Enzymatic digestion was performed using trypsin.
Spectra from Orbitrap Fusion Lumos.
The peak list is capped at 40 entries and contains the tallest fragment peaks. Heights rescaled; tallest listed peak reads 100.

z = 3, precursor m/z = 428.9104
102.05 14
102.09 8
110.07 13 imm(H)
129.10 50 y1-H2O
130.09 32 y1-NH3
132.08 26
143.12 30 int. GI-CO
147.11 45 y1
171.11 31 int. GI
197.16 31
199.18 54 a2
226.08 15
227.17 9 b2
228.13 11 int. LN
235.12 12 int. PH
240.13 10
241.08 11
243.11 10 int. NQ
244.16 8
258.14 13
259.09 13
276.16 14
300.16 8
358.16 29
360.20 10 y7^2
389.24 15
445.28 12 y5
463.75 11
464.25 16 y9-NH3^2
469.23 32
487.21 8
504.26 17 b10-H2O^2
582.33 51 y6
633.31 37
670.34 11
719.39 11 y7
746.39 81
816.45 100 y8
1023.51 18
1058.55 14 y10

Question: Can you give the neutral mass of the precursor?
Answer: In daltons, 1283.709, from (m/z − 1.00728) × 3.

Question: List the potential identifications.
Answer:
#1 LLNQPHHGAGIK, 99%

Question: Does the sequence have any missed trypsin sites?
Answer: No site was missed.

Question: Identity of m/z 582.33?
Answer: m/z 582.33 is due to y6, that is, the last 6 residues (HGAGIK), charge 1+.

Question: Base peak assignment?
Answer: m/z 816.45 is y8: the last 8 residues (PHHGAGIK), charge 1+.